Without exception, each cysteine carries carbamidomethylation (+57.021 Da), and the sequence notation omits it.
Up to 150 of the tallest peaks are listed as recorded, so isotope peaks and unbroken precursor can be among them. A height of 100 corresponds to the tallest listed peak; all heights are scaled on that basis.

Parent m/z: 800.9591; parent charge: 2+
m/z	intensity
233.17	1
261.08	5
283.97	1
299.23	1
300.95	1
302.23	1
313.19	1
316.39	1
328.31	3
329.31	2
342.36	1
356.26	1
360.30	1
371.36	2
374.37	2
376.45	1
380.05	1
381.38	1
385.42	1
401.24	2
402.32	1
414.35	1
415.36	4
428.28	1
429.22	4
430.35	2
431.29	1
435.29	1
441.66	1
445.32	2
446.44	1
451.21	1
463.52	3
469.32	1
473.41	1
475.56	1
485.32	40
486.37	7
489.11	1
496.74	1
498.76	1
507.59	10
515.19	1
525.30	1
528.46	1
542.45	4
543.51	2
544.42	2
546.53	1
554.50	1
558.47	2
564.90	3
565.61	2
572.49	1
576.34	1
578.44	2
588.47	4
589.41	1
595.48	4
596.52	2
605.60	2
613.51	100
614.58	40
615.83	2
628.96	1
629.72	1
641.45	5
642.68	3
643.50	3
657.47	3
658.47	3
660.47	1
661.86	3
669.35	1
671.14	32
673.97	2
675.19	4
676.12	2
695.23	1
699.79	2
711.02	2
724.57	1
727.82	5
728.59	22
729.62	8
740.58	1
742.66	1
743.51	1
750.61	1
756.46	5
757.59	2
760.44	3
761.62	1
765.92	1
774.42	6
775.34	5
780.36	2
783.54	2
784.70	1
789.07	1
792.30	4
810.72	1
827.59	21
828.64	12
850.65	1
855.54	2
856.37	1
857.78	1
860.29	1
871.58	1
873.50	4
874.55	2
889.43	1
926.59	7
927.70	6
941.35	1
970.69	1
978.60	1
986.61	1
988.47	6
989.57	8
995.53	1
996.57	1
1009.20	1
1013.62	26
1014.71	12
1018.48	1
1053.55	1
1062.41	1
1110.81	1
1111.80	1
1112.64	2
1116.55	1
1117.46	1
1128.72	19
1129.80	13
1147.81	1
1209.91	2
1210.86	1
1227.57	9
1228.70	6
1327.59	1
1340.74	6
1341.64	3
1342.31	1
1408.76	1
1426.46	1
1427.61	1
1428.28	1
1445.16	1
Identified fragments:
613.51	y5+
614.58	y5+ 13C
485.32	y4+
671.14	y12++
1013.62	y9+
728.59	y6+
827.59	y7+
1128.72	y10+
1129.80	y10+ 13C
828.64	y7+ 13C
1014.71	y9+ 13C
507.59	y9++
1227.57	y11+
729.62	y6+ 13C
486.37	y4+ 13C
926.59	y8+
1228.70	y11+ 13C
774.42	b7+
1340.74	y12+
988.47	b9+
756.46	b7-H2O+
261.08	b2+
873.50	b8+
588.47	b5+
595.48	y5-H2O+
564.90	y10++
1341.64	y12+ 13C
657.47	b6-H2O+
855.54	b8-H2O+
371.36	y3-NH3+
757.59	b7-H2O+ 13C
874.55	b8+ 13C
856.37	b8-H2O+ 13C
589.41	b5+ 13C
Best match: FIIVDSVVDKPNVR [99%]
Error: +3.2 ppm
Explained intensity: 70%
Backbone bonds with an ion: 9 of 13
Order taken from the database: F1-I2, P11-R14

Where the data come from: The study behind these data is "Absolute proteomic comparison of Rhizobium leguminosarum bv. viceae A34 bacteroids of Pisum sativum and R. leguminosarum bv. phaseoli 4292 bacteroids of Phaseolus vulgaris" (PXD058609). Bacteroid proteomes of near isogenic Rhizobium leguminosarum strains were compared between pea nodules (bv. viciae A34) and common bean nodules (bv. phaseoli 4292). Absolute protein abundance was measured with a Hi3 spike-in standard, using three biological replicates each run three times. The enzyme used for digestion was trypsin. Instrument: LTQ Orbitrap; fragmentation: CID. Fragment tolerance: 0.5 m/z.